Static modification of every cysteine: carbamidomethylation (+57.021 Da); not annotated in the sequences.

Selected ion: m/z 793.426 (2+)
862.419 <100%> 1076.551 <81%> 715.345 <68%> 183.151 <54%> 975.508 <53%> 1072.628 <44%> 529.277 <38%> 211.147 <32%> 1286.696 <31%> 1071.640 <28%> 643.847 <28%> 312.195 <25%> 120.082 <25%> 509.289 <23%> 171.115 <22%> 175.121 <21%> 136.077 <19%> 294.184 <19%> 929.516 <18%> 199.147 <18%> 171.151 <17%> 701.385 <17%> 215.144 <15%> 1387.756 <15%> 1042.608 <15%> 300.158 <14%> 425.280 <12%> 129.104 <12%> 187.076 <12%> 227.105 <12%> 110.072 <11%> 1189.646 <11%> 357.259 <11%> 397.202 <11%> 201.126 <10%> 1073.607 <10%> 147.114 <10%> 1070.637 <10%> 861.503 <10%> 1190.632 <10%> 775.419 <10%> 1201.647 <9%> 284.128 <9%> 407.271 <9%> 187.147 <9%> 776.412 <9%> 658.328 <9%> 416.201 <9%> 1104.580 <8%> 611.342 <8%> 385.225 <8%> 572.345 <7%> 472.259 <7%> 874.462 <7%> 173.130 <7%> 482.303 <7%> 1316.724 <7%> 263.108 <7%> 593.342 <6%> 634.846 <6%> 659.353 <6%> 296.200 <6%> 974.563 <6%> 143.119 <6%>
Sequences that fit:
#1 LGEPITLFGEGPAER: 0.99
Modified residues: none | Molecular formula: C71H112N18O23 | Explained intensity: 61% | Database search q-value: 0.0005 | Observed mass: 1584.837 Da | Specificity: one end was not made by the enzyme | Order not shown by the fragments: L1-G2, P12-E14
Fragment assignments:
862.419 <100%> [y8] 1076.551 <81%> [y10] 715.345 <68%> [y7] 183.151 <54%> [int(PI-CO)] 975.508 <53%> [y9] 1072.628 <44%> [unknown] 529.277 <38%> [y5] 211.147 <32%> [int(PI)] 1286.696 <31%> [y12] 1071.640 <28%> [unknown] 643.847 <28%> [y12²⁺] 312.195 <25%> [int(PIT)] 120.082 <25%> [F immonium] 509.289 <23%> [unknown] 171.115 <22%> [b2] 175.121 <21%> [y1] 136.077 <19%> [unknown] 294.184 <19%> [int(PIT-H2O)] 929.516 <18%> [unknown] 199.147 <18%> [unknown] 171.151 <17%> [unknown] 701.385 <17%> [unknown] 215.144 <15%> [int(IT)] 1387.756 <15%> [unknown] 1042.608 <15%> [unknown] 300.158 <14%> [b3] 425.280 <12%> [int(PITL)] 129.104 <12%> [unknown] 187.076 <12%> [unknown] 227.105 <12%> [int(EP)] 110.072 <11%> [unknown] 1189.646 <11%> [y11] 357.259 <11%> [unknown] 397.202 <11%> [unknown] 201.126 <10%> [unknown] 1073.607 <10%> [unknown] 147.114 <10%> [unknown] 1070.637 <10%> [unknown] 861.503 <10%> [unknown] 1190.632 <10%> [unknown] 775.419 <10%> [unknown] 1201.647 <9%> [unknown] 284.128 <9%> [int(GEP)] 407.271 <9%> [unknown] 187.147 <9%> [int(IT-CO)] 776.412 <9%> [unknown] 658.328 <9%> [y6] 416.201 <9%> [unknown] 1104.580 <8%> [unknown] 611.342 <8%> [b6] 385.225 <8%> [unknown] 572.345 <7%> [unknown] 472.259 <7%> [y4] 874.462 <7%> [unknown] 173.130 <7%> [unknown] 482.303 <7%> [unknown] 1316.724 <7%> [unknown] 263.108 <7%> [unknown] 593.342 <6%> [b6-H2O] 634.846 <6%> [y12-H2O²⁺] 659.353 <6%> [unknown] 296.200 <6%> [unknown] 974.563 <6%> [unknown] 143.119 <6%> [a2]

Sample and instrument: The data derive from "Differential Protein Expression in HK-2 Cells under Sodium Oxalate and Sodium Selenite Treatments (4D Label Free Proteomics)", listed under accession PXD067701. The sample under study is from Homo sapiens. Recorded for this sample: strain: HK-2; material: cells. Digestion was done with trypsin. The spectra come from Q Exactive, and fragmentation was by HCD.